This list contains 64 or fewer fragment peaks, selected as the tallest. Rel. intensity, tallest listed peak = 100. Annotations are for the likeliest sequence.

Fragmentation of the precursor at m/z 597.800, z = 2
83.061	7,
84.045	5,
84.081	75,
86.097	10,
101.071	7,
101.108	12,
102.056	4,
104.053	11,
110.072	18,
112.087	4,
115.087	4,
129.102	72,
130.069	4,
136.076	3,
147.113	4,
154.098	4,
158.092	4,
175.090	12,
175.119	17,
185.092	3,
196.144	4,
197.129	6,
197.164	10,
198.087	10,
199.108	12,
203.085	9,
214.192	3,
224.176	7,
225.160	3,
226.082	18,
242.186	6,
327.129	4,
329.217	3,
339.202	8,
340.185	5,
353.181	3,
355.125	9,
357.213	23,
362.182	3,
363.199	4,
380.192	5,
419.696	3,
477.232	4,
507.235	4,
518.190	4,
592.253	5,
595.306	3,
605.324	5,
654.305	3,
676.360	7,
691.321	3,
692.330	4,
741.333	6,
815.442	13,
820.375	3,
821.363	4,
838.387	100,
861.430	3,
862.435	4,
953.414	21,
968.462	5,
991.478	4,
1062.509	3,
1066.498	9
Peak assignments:
175.119 y1+
507.235 y4+
654.305 y5+
741.333 y6+
838.387 y7+
419.696 y7++
953.414 y8+
1066.498 y9+
242.186 b2+
357.213 b3+
158.092 y1-NH3+
820.375 y7-H2O+
821.363 y7-NH3+
224.176 b2-H2O+
225.160 b2-NH3+
339.202 b3-H2O+
340.185 b3-NH3+
101.108 a1+
214.192 a2+
329.217 a3+
84.081 imm K-NH3
86.097 imm L/I
112.087 imm R-NH3
Proposed sequence: KLDPSFTC(+57.02)AR
Assignment confidence: 0.99
Theoretical neutral mass: 1193.5863 Da; Matched intensity: 51%; Bond coverage: 7 of 9; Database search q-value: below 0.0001; Protein: Type I phosphodiesterase/nucleotide pyrophosphatase family protein (MXAN_4303, Q1D4E5); Position in protein: 96-105; Organism: Myxococcus xanthus; Neutral mass: 1193.585 Da

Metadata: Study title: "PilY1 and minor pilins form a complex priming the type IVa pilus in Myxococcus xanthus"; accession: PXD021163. Taxonomy: Myxococcus xanthus DK 1622. Sample conditions: strain: DK1622 derivative. Digested with trypsin. The instrument in this experiment was Q Exactive.